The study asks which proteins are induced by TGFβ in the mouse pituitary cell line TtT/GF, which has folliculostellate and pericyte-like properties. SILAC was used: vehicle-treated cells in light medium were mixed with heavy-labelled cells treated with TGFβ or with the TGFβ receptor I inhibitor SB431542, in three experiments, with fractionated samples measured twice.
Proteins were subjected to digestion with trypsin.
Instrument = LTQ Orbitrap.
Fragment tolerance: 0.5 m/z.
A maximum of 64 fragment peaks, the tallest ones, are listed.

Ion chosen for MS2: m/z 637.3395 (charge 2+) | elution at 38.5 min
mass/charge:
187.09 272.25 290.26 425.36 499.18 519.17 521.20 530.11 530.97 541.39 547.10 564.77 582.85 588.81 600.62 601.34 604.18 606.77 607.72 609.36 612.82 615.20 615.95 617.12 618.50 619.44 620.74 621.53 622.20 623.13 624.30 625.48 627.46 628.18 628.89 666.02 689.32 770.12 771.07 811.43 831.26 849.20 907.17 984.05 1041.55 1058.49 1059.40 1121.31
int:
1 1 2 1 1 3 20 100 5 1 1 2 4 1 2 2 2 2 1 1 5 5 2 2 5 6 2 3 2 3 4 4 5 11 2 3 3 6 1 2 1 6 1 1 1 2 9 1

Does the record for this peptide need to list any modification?
Yes, the peptide has carbamidomethylation on C5 and a heavy SILAC label on K12.

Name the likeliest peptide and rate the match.
TLPLC(cam)AVGGDHK(+6) (very strong, 99%)

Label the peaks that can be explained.
290.26: y2
519.17: y5
521.20: y10-H2O++
530.11: y10++
628.18: prec-H2O++
689.32: y7
849.20: y8
1059.40: y10

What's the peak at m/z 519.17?
m/z 519.17 is labelled y5, which refers to the last 5 residues (GGDHK), charge 1+.

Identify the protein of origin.
Nucleoporin Nup37 (Nup37, Q9CWU9), residues 307 to 318.

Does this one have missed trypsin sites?
The peptide contains none.

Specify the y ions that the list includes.
y2, y5, y7, y8 and y10.